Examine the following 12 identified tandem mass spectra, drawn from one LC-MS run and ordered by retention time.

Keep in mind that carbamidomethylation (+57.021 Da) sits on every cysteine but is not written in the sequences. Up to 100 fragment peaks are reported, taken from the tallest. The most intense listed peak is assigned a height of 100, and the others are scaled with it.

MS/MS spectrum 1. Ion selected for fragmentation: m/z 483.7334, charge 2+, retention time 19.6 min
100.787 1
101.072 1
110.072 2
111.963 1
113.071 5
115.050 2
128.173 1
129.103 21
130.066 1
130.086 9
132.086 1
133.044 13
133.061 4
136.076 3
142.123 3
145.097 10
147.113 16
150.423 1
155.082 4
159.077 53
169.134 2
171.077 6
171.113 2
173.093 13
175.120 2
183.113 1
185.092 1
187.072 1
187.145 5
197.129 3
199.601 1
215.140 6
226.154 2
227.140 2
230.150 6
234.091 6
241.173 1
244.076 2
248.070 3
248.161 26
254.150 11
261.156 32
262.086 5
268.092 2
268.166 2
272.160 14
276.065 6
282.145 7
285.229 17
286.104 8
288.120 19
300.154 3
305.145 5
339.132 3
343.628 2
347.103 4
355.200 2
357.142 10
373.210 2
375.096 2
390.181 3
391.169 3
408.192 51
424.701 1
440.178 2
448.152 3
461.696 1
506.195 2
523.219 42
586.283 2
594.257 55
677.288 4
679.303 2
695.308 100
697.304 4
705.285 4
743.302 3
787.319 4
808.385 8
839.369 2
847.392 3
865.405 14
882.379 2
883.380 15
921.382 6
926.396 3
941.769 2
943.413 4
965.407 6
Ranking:
1. TGLTADCTK [very strong]
Matched peaks: 129.103 y1-H2O; 130.086 y1-NH3; 133.044 immonium C(cam); 145.097 int TA-CO; 147.113 y1; 155.082 int TA-H2O; 159.077 b2; 171.113 int GL; 173.093 int TA; 187.072 int AD; 187.145 int LT-CO; 197.129 int LT-H2O; 215.140 int LT; 230.150 y2-H2O; 234.091 int CT-CO; 244.076 int CT-H2O; 248.070 int DC-CO; 248.161 y2; 254.150 b3-H2O; 262.086 int CT; 272.160 b3; 276.065 int DC; 288.120 int TAD; 347.103 int ADC; 355.200 b4-H2O; 373.210 b4; 390.181 y3-H2O; 391.169 y3-NH3; 408.192 y3; 448.152 int TADC; 506.195 y4-NH3; 523.219 y4; 594.257 y5; 677.288 y6-H2O; 695.308 y6; 808.385 y7; 847.392 y8-H2O; 865.405 y8

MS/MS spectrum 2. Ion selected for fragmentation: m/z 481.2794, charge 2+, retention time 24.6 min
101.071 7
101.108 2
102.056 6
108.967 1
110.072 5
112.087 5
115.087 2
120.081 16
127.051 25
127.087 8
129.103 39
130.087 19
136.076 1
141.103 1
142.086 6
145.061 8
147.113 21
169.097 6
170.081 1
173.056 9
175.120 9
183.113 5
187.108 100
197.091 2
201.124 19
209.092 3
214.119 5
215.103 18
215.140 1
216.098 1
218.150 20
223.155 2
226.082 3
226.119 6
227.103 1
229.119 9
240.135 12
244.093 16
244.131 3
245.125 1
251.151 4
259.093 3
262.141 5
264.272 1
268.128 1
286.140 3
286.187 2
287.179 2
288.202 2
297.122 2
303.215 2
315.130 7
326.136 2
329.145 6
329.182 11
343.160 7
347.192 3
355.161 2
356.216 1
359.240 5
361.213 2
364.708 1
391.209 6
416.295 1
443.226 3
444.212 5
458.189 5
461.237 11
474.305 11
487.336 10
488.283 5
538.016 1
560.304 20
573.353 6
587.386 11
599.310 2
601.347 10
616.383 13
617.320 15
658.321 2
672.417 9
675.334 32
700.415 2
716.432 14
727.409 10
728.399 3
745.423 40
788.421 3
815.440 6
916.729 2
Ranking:
1. FSRPLVDK [strong]
Matched peaks: 101.108 immonium K; 112.087 immonium R-NH3; 120.081 immonium F; 129.103 y1-H2O; 130.087 y1-NH3; 147.113 y1; 244.131 y2-H2O; 262.141 y2; 391.209 b3; 573.353 a5; 601.347 b5; 672.417 a6; 700.415 b6; 815.440 b7
Likely interfering peptide: GDLDVNEAK (2+), giving 173.056 b2; 218.150 y2; 286.140 b3; 347.192 y3; 461.237 y4; 560.304 y5; 675.334 y6; 788.421 y7

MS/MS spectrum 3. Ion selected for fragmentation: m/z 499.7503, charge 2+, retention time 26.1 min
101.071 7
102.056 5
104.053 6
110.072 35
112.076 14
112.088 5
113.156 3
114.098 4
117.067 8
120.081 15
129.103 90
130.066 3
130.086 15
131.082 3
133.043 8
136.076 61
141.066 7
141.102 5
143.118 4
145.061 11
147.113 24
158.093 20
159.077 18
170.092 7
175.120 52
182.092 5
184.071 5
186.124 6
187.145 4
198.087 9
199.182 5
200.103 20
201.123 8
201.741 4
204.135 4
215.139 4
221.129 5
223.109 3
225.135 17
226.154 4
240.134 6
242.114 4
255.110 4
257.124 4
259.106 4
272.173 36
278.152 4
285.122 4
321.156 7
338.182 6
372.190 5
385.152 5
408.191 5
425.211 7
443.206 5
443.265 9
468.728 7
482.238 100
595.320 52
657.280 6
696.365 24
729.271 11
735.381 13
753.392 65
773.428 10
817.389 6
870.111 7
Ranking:
1. SGTGTLGSYR [very strong]
Matched peaks: 112.088 immonium R-NH3; 117.067 a2; 131.082 int GT-CO; 136.076 immonium Y; 141.066 int GT-H2O; 145.061 b2; 158.093 y1-NH3; 159.077 int GT; 175.120 y1; 187.145 int TL-CO; 215.139 int TL; 285.122 b4-H2O; 321.156 y2-NH3; 338.182 y2; 408.191 y3-NH3; 425.211 y3; 482.238 y4; 595.320 y5; 696.365 y6; 735.381 y7-H2O; 753.392 y7

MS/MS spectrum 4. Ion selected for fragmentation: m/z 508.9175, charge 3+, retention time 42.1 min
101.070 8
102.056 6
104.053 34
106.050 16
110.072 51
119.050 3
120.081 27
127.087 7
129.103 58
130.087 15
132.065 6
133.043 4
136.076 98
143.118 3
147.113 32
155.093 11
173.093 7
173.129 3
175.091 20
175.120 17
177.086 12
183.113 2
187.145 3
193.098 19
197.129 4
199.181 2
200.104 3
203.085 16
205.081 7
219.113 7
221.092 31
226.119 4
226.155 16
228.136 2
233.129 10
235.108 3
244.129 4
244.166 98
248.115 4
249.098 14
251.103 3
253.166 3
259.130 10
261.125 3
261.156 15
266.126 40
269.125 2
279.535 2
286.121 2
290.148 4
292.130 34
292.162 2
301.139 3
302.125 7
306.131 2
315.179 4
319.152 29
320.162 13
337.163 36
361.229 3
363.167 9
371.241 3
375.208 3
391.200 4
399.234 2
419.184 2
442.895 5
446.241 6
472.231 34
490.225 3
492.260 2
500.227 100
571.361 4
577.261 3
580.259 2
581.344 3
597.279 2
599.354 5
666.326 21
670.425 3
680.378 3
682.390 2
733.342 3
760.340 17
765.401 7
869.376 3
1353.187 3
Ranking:
1. HQAYPYVGYAMPK [very strong]
Matched peaks: 101.070 immonium Q; 104.053 immonium M; 110.072 immonium H; 129.103 y1-H2O; 130.087 y1-NH3; 136.076 immonium Y; 147.113 y1; 175.091 int AM-CO; 193.098 int GY-CO; 200.104 int QA; 203.085 int AM; 221.092 int GY; 226.155 y2-H2O; 233.129 int YP-CO; 235.108 int AY; 244.166 y2; 248.115 b2-H2O; 249.098 b2-NH3; 261.125 int YP; 266.126 b2; 292.130 int GYA; 319.152 b3-H2O; 320.162 int YVG; 337.163 b3; 363.167 int QAY; 375.208 y3; 391.200 int VGYA; 446.241 y4; 472.231 a4; 500.227 b4; 580.259 b5-NH3; 597.279 b5; 666.326 y6; 760.340 b6; 765.401 y7

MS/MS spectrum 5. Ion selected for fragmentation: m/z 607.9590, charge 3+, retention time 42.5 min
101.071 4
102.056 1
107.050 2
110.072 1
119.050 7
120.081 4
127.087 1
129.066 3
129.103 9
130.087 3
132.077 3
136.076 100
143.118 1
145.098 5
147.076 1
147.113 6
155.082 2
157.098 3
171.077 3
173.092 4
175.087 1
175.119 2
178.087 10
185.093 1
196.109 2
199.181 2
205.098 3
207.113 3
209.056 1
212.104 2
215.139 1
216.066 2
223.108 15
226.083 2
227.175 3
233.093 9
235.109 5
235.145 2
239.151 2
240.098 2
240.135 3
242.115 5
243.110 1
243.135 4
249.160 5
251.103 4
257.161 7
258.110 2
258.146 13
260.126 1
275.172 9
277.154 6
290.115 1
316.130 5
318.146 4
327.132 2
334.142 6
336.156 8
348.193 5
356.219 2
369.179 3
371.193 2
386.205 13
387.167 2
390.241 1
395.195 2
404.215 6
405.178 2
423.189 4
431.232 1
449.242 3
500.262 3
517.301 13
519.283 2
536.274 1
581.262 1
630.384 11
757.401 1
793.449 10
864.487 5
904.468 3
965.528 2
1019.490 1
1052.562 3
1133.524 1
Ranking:
1. NQYVSPNDFYQYRK [strong]
Matched peaks: 101.071 immonium Q; 120.081 immonium F; 129.103 y1-H2O; 130.087 y1-NH3; 136.076 immonium Y; 147.113 y1; 226.083 b2-NH3; 243.110 b2; 327.132 int PND; 449.242 y3-NH3; 757.401 y5; 904.468 y6; 1019.490 y7; 1133.524 y8
Likely interfering peptide: YSTAYILEQK (2+), giving 251.103 b2; 275.172 y2; 404.215 y3; 423.189 b4; 517.301 y4; 630.384 y5; 793.449 y6; 864.487 y7; 965.528 y8; 1052.562 y9

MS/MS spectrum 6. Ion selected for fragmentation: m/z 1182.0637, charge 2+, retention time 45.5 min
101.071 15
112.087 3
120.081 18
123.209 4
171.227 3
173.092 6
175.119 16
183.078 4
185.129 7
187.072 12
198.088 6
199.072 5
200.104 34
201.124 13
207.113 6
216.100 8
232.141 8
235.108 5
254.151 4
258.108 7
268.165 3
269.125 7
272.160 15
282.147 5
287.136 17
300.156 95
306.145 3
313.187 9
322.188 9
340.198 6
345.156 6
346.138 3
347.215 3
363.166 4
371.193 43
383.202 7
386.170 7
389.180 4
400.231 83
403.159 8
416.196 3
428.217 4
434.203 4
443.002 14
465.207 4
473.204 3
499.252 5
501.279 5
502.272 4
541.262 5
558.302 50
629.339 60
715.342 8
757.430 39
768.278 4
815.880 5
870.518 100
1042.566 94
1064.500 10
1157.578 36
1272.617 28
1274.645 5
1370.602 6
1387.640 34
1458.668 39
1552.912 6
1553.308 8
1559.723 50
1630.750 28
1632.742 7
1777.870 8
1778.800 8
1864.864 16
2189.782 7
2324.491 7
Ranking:
1. ADIAQSFATADDDGDIKAGTPAGR [very strong]
Matched peaks: 101.071 immonium Q; 112.087 immonium R-NH3; 120.081 immonium F; 173.092 int AT; 175.119 y1; 185.129 int IA; 187.072 b2; 198.088 int QS-H2O; 200.104 int AQ; 207.113 int SF-CO; 216.100 int QS; 232.141 y2; 235.108 int SF; 269.125 int AQS-H2O; 272.160 a3; 282.147 b3-H2O; 287.136 int AQS; 300.156 b3; 306.145 int SFA; 313.187 int IAQ; 345.156 int QSF-H2O; 363.166 int QSF; 371.193 b4; 383.202 y4-NH3; 400.231 y4; 428.217 int DIAQ; 434.203 int AQSF; 499.252 b5; 501.279 y5; 558.302 y6; 629.339 y7; 715.342 b7-H2O; 757.430 y8; 815.880 y17^2; 870.518 y9; 1042.566 y11; 1157.578 y12; 1272.617 y13; 1370.602 y14-NH3; 1387.640 y14; 1458.668 y15; 1559.723 y16; 1630.750 y17; 1864.864 y19

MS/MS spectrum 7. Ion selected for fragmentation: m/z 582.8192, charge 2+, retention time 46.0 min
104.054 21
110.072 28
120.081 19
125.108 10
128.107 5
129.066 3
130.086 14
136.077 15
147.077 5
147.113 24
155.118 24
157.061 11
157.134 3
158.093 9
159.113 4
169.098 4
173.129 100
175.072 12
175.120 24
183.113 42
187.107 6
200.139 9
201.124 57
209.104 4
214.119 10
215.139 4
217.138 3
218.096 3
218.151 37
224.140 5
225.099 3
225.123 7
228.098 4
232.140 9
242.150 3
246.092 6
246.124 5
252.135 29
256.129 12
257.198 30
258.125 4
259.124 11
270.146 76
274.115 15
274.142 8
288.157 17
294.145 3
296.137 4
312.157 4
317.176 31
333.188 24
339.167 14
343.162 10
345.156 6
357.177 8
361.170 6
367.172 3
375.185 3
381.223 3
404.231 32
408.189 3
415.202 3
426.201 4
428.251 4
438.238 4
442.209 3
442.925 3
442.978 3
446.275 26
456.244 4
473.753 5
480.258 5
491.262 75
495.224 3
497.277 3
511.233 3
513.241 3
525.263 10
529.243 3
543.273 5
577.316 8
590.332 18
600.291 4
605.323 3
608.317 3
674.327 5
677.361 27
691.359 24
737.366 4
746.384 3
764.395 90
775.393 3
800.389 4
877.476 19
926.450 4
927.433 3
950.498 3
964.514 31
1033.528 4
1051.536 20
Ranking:
1. LSSLSSVSWAK [very strong]
Matched peaks: 130.086 y1-NH3; 147.077 int SS-CO; 147.113 y1; 157.061 int SS-H2O; 159.113 int SV-CO; 169.098 int SV-H2O; 173.129 a2; 175.072 int SS; 183.113 b2-H2O; 187.107 int SV; 200.139 y2-H2O; 201.124 b2; 218.151 y2; 256.129 int SSV-H2O; 258.125 int WA; 270.146 b3-H2O; 274.142 int SSV; 288.157 b3; 345.156 int SWA; 361.170 int SSVS; 404.231 y3; 473.753 y9-H2O^2; 491.262 y4; 590.332 y5; 677.361 y6; 746.384 y7-H2O; 764.395 y7; 877.476 y8; 964.514 y9; 1033.528 y10-H2O; 1051.536 y10
Likely interfering peptide: IASHAQFNGMNMLTGR (3+), giving 175.120 y1; 232.140 y2; 333.188 y3; 446.275 y4; 480.258 b5; 577.316 y5; 608.317 b6; 691.359 y6; 926.450 b9

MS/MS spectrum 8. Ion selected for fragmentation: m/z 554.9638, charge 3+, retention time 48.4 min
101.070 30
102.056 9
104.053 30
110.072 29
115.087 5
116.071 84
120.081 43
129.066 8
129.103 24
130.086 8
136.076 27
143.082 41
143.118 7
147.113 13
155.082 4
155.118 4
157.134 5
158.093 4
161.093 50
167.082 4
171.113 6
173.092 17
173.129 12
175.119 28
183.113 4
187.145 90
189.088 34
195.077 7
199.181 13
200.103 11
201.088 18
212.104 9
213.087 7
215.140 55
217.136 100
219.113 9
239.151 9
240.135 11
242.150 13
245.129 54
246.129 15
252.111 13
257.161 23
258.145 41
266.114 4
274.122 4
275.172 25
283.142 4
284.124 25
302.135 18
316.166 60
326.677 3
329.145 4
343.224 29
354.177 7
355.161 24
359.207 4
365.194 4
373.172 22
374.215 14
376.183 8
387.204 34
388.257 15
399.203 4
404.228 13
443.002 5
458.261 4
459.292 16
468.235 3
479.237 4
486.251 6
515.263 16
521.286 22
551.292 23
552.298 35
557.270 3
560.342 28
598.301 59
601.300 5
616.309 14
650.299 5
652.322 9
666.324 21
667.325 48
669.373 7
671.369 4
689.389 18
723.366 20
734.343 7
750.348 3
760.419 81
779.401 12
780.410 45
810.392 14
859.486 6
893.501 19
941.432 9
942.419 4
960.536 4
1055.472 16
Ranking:
1. STPFAAQTVAETAIQK [very strong]
Matched peaks: 101.070 immonium Q; 102.056 immonium E; 120.081 immonium F; 129.103 y1-H2O; 130.086 y1-NH3; 147.113 y1; 161.093 a2; 189.088 b2; 257.161 y2-H2O; 258.145 a3; 275.172 y2; 388.257 y3; 459.292 y4; 557.270 b6-H2O; 560.342 y5; 671.369 y6-H2O; 689.389 y6; 760.419 y7; 859.486 y8; 960.536 y9
Likely interfering peptide: MIINHNMSAMFAQR (3+), giving 175.119 y1; 374.215 y3; 521.286 y4; 652.322 y5; 723.366 b6; 810.392 y7; 941.432 b8; 1055.472 y9

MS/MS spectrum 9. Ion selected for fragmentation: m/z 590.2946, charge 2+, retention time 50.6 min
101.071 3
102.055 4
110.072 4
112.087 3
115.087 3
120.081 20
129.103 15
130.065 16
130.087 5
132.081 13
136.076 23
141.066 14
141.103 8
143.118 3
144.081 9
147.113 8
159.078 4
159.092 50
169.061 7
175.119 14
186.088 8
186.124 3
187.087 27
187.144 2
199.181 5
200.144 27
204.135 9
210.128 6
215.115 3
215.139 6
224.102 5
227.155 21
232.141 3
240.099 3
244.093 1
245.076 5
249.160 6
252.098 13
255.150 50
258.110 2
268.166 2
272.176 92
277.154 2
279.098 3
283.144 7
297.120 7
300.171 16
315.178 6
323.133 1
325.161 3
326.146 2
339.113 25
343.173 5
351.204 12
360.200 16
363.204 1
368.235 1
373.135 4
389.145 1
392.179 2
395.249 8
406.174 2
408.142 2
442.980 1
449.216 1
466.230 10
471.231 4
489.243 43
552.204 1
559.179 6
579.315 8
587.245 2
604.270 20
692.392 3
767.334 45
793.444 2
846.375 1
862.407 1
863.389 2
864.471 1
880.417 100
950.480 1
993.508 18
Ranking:
1. WILYDEQGR [very strong]
Matched peaks: 101.071 immonium Q; 102.055 immonium E; 112.087 immonium R-NH3; 136.076 immonium Y; 159.092 immonium W; 175.119 y1; 186.088 int QG; 215.115 y2-NH3; 232.141 y2; 240.099 int EQ-H2O; 245.076 int DE; 249.160 int LY-CO; 258.110 int EQ; 272.176 a2; 277.154 int LY; 279.098 int YD; 300.171 b2; 343.173 y3-NH3; 360.200 y3; 373.135 int DEQ; 395.249 b3-H2O; 408.142 int YDE; 471.231 y4-H2O; 489.243 y4; 587.245 y5-NH3; 604.270 y5; 767.334 y6; 862.407 y7-H2O; 863.389 y7-NH3; 880.417 y7; 993.508 y8

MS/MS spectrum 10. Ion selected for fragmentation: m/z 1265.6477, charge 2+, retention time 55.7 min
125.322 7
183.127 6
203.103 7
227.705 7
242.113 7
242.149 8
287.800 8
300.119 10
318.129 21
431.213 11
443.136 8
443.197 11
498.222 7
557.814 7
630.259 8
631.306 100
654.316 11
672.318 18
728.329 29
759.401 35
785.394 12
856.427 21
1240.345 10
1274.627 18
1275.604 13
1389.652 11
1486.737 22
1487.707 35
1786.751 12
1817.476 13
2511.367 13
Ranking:
1. TTDITGTIQLPDGVEMVKPGDNTK [strong]
Matched peaks: 203.103 b2; 242.149 int IQ; 300.119 b3-H2O; 318.129 b3; 431.213 b4; 498.222 int PDGVE; 631.306 y6; 672.318 b7-H2O; 759.401 y7; 785.394 b8-H2O; 1274.627 y12; 1389.652 y13; 1486.737 y14

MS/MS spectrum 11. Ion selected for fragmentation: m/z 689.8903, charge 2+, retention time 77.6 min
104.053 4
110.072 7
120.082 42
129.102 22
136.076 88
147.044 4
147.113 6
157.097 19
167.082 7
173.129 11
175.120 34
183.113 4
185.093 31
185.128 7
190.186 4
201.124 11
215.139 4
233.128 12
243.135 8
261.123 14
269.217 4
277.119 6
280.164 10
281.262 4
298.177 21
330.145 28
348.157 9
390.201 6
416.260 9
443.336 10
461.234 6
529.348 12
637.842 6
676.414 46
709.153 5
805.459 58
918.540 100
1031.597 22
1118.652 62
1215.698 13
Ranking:
1. YPSIIEFLAVAR [very strong]
Matched peaks: 120.082 immonium F; 136.076 immonium Y; 157.097 int PS-CO; 167.082 int PS-H2O; 173.129 int SI-CO; 175.120 y1; 183.113 int SI-H2O; 185.093 int PS; 185.128 int LA; 201.124 int SI; 215.139 int IE-CO; 233.128 a2; 243.135 int IE; 261.123 b2; 277.119 int EF; 280.164 int PSI-H2O; 298.177 int PSI; 330.145 b3-H2O; 348.157 b3; 390.201 int IEF; 416.260 y4; 461.234 b4; 529.348 y5; 676.414 y6; 805.459 y7; 918.540 y8; 1118.652 y10; 1215.698 y11

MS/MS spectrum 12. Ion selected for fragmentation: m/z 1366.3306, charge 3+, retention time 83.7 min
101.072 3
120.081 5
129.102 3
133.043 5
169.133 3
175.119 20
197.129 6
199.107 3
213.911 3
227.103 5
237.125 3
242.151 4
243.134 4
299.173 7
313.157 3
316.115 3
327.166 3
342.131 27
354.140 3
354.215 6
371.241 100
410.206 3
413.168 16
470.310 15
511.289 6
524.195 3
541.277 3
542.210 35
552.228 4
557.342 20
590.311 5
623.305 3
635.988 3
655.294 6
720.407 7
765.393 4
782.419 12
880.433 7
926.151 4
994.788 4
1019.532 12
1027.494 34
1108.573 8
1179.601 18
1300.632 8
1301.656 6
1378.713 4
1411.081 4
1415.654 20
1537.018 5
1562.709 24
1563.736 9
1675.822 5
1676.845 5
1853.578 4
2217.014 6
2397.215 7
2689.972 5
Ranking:
1. LQGLQQNPSAAAIESLCVPEDAEIFDSSVFCYSVPVR [strong]
Matched peaks: 101.072 immonium Q; 120.081 immonium F; 133.043 immonium C(cam); 169.133 int VP-CO; 175.119 y1; 197.129 int VP; 199.107 int PE-CO; 227.103 int PE; 242.151 b2; 243.134 int IE; 299.173 b3; 316.115 int EDA; 327.166 int PSAA; 342.131 int PED; 354.215 y3-NH3; 371.241 y3; 413.168 int PEDA; 470.310 y4; 511.289 int PSAAAI; 542.210 int PEDAE; 557.342 y5; 655.294 int PEDAEI; 720.407 y6; 765.393 b7-NH3; 782.419 b7; 880.433 y7; 1019.532 b10-H2O; 1027.494 y8; 1108.573 b11; 1179.601 b12; 1300.632 y11; 1415.654 y12; 1675.822 y14; 2217.014 y19

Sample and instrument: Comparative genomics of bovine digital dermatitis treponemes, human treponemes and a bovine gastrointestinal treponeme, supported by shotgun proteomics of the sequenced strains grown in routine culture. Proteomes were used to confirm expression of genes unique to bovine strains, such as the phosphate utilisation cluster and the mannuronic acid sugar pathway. The sample: material: cell pellet. The proteins were cleaved with trypsin. Instrument of acquisition: Q Exactive.